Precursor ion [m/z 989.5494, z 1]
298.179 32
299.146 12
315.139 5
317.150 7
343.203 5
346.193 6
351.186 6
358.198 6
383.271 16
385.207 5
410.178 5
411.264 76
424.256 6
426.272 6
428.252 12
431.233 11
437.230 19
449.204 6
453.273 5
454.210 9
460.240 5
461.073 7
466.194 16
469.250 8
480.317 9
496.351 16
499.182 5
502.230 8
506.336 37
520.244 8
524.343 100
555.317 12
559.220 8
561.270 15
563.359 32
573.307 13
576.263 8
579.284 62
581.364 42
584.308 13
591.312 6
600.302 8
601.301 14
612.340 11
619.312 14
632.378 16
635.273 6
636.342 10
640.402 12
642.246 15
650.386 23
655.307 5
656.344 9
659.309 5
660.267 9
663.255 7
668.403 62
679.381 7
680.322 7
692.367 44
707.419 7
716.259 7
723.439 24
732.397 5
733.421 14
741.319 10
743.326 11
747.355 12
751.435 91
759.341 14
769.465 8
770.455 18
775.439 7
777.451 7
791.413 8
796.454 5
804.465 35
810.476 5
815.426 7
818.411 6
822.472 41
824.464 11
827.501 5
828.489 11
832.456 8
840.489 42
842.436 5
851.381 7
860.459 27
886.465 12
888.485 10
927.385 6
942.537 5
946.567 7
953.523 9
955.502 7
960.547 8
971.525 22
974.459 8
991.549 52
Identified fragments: 298.179 -> b3, 317.150 -> int. GSTA, 383.271 -> a4, 411.264 -> b4, 466.194 -> y5, 480.317 -> int. PVLLG, 496.351 -> a5, 506.336 -> b5-H2O, 524.343 -> b5, 561.270 -> y6-H2O, 563.359 -> b6-H2O, 579.284 -> y6, 581.364 -> b6, 640.402 -> a7, 650.386 -> b7-H2O, 668.403 -> b7, 692.367 -> y7, 751.435 -> b8-H2O, 769.465 -> b8, 791.413 -> y8, 822.472 -> b9-H2O, 840.489 -> b9, 888.485 -> y9, 971.525 -> p-H2O
Plausible peptides:
1) TPVLLGSTAM [0.99]
Modifications: none
Chemical formula: C43H76N10O14S
Error: +16.0 ppm
Explained intensity: 52%
Cleavages seen: 9 of 9
Residues whose order the peaks leave open: none

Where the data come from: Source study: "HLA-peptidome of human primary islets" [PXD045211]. Sample origin: Homo sapiens. Experimental condition: material: pancreatic islets; clinical group: non-diabetic donor; treatment: none (untreated); extract: HLA class I-bound peptides (W6/32 immunoprecipitation). Digestion: none; peptides measured without protease treatment. The mass spectrometer used for acquisition was timsTOF SCP.